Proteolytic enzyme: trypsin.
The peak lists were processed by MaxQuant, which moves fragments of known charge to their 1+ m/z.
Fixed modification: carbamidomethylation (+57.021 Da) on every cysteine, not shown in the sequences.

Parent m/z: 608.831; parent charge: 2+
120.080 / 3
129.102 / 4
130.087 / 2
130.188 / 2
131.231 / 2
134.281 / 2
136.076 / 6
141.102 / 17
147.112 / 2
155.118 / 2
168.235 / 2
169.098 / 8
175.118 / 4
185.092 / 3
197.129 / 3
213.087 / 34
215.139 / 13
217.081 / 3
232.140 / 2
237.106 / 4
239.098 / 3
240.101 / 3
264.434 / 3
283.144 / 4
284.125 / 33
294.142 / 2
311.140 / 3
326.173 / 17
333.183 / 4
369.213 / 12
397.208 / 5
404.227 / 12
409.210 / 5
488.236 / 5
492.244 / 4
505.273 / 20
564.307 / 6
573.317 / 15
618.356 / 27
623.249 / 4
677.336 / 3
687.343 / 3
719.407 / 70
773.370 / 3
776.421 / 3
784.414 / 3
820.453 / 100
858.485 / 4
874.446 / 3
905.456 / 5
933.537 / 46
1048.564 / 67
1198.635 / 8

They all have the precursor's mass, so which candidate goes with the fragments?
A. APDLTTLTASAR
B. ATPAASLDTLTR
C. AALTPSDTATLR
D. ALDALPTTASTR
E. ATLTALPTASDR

A - APDLTTLTASAR.

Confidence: 0.99
Assignments: 141.102 a2, 169.098 b2, 175.118 y1, 185.092 internal PD-CO, 197.129 internal LT-H2O, 213.087 internal PD, 215.139 internal LT, 284.125 b3, 326.173 internal PDL, 369.213 a4, 397.208 b4, 404.227 y4, 505.273 y5, 564.307 y11-H2O²⁺, 573.317 y11²⁺, 618.356 y6, 719.407 y7, 820.453 y8, 933.537 y9, 1048.564 y10